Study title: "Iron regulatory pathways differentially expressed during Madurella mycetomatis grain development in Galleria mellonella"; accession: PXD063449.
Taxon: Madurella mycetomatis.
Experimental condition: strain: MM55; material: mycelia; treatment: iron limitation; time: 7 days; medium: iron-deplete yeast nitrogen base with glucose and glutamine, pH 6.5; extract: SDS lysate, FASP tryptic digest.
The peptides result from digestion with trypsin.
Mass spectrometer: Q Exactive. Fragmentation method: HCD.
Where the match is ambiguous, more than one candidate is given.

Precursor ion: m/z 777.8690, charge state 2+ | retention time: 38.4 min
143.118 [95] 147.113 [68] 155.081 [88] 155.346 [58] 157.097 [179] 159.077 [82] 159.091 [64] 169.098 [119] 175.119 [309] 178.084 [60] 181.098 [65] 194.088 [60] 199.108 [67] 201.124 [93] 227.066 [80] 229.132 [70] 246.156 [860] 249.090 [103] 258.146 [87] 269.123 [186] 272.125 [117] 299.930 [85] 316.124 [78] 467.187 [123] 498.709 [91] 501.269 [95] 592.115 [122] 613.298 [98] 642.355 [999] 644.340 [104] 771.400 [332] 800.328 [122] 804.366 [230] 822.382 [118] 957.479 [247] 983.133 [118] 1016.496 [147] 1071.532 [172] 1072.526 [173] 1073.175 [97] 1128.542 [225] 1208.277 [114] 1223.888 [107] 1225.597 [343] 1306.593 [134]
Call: ASGNPGNWEPALDAR (near certain)
Modified residues: none
Molecular formula: C66H99N21O23
Cleavages seen: 9 of 14
Protein match: Inositol-1-monophosphatase (MMYC01_206251, A0A175VXN4)
Organism: Madurella mycetomatis
Residues the ladder does not order: A1-S2, G3-N4, P10-D13
Annotated peaks: y1 = 175.119; y2 = 246.156; y6 = 642.355; y7 = 771.400; y8 = 957.479; y9 = 1071.532; y10 = 1128.542; y11 = 1225.597; y11++ = 613.298; b2 = 159.077; y2-NH3 = 229.132; b6-NH3 = 467.187; int. PG = 155.081; int. PA = 169.098; int. GNP = 269.123; imm(W) = 159.091; y9 iso1 = 1072.526